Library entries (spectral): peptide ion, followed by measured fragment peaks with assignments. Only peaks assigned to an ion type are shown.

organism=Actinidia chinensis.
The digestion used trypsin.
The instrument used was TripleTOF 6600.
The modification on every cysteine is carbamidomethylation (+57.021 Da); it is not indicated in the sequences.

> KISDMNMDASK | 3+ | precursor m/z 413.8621
(104.053, 857) immonium M
(130.089, 286) y1-NH3+
(147.111, 429) y1+
(234.146, 429) y2+
(305.180, 715) y3+
(420.210, 1000) y4+
(444.242, 715) b4+
(551.243, 715) y5+
(648.260, 571) y6-NH3+
(665.291, 286) y6+
(672.311, 286) b6-NH3+
(689.333, 571) b6+
(988.406, 119) b9-H2O+
Estimated confidence: very strong, 99%

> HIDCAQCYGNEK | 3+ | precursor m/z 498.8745
(110.069, 52) immonium H
(129.102, 39) y1-H2O+
(133.044, 92) immonium C(cam)
(136.076, 131) immonium Y
(147.113, 66) y1+
(251.147, 92) b2+
(263.610, 52) b4++
(299.126, 157) b5++
(363.157, 119) b6++
(366.174, 39) b3+
(385.658, 79) y6++
(430.202, 53) y4-NH3+
(443.177, 66) b7++
(447.217, 411) y4+
(526.207, 563) b4+
(569.251, 39) a5+
(597.244, 603) b5+
(610.284, 567) y5+
(725.302, 262) b6+
(770.315, 1000) y6+
(880.372, 39) y7-H2O+
(881.346, 328) y7-NH3+
(885.329, 79) b7+
(898.373, 289) y7+
(1088.384, 11) b9-NH3+
Estimated confidence: very strong, 99%

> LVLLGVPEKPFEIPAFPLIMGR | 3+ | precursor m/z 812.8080
(120.080, 44) immonium F
(141.104, 26) internal-PA-CO
(169.097, 44) internal-PA
(185.166, 150) a2+
(213.163, 155) b2+
(270.180, 79) internal-LGV
(316.168, 88) internal-PAF
(326.240, 173) b3+
(355.199, 114) internal-PEK
(411.337, 32) a4+
(417.238, 35) y7++
(439.333, 26) b4+
(496.351, 97) b5+
(567.423, 79) a6+
(589.351, 18) y5+
(595.420, 167) b6+
(686.407, 257) y6+
(728.366, 150) internal-PEKPFE
(833.473, 131) y7+
(904.506, 88) y8+
(971.030, 35) y17++
(1001.559, 1000) y9+
(1056.097, 44) y19++
(1114.639, 26) y10+
(1322.776, 126) b12+
(1390.757, 26) y12+
(1435.849, 265) b13+
(1487.824, 171) y13+
(1842.000, 211) y16+
(1998.099, 167) y18+
(2224.266, 73) y20+
Estimated confidence: very strong, 99%